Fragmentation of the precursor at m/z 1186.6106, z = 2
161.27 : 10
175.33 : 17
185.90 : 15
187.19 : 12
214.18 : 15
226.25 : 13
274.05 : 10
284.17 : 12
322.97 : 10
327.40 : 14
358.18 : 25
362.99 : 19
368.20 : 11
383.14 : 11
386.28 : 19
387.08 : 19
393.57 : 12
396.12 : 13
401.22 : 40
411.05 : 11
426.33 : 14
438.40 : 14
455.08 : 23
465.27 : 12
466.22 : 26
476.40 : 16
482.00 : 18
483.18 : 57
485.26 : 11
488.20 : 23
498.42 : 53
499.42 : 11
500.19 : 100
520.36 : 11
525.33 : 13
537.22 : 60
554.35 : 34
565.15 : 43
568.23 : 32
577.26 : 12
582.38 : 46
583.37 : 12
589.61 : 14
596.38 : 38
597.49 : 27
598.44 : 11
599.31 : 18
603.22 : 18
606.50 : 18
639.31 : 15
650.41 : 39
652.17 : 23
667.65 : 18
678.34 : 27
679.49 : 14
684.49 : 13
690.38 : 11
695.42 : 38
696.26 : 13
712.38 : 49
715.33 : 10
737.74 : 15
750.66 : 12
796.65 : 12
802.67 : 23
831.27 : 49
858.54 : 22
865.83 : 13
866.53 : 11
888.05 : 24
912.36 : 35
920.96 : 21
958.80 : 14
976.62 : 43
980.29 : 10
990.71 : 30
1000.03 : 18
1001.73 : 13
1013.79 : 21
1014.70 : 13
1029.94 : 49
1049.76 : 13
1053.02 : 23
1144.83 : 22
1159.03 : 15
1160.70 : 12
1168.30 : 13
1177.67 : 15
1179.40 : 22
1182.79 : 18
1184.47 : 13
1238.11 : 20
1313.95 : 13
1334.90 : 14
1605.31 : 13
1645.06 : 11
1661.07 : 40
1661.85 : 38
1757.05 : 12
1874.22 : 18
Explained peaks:
y1 175.33
b4-18 383.14
b4 or y3 401.22
b5-17 483.18
y4 498.42
y4+i 499.42
b5 500.19
b6-17 582.38
b6-17+i 583.37
b6 599.31
a7 684.49
b7-17 695.42
b7-17+i 696.26
b7 or y6 712.38
y15^2 831.27
b9 866.53
y8 976.62
precursor-18^2 1177.67
y11 1334.90
y15 1661.07
y16-17 1757.05
Match: NGDNVVLPGTAATWYTDVPLLR [0.90]
PTMs: none | Elemental formula: C107H166N28O33 | Monoisotopic mass: 2371.2172 Da | Precursor error: -4.5 ppm | Bond coverage: 8 of 21 | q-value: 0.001 | Protein: Sulfate adenylyltransferase subunit 1 (cysN, A9W4X1) | Measured neutral mass: 2371.207 Da

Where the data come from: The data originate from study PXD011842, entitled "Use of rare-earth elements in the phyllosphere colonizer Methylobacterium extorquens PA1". organism=Methylorubrum extorquens PA1. Experimental condition: strain: PA1; material: bacterial cells. The sample was digested using trypsin. Instrument: Orbitrap Fusion, HCD. Fragment m/z values are accurate only to about 0.5.